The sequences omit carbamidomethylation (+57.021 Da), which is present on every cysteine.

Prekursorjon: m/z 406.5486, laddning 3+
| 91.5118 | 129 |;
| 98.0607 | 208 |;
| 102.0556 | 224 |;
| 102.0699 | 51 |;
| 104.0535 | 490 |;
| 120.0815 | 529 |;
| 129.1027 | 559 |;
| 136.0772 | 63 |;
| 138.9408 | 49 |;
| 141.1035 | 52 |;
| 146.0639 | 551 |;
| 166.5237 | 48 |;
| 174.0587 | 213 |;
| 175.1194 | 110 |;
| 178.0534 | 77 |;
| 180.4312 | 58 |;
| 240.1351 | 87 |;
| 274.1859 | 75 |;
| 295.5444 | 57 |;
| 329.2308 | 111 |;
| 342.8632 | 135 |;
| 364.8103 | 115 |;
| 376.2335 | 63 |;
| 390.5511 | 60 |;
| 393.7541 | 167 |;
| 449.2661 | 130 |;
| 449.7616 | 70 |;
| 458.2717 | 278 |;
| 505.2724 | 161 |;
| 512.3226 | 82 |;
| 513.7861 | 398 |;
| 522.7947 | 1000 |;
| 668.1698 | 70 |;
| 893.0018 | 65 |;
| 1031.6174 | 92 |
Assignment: (+42.01)-MEEEKVRVR (99%)
Chemical formula: C50H88N16O17S
Calculated monoisotopic mass: 1216.6234 Da
Error: +0.5 ppm
Share of listed intensity explained: 58%
Bond coverage: 6 of 8
Protein's organism: Arabidopsis thaliana
Neutral mass: 1216.624 Da
Ion assignments:
y8²⁺ 522.79
a1 146.06
imm. M 104.05
y8-H2O²⁺ 513.79
y7²⁺ 458.27
imm. E 102.06
b1 174.06
y6²⁺ 393.75
y7-H2O²⁺ 449.27
y5²⁺ 329.23
y1 175.12
y2 274.19
y7-NH3²⁺ 449.76

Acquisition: Source species: Arabidopsis thaliana. The sample: strain: Col-0; material: seedlings; time: 2 weeks old. Enzyme: trypsin. Instrument: Q Exactive, HCD.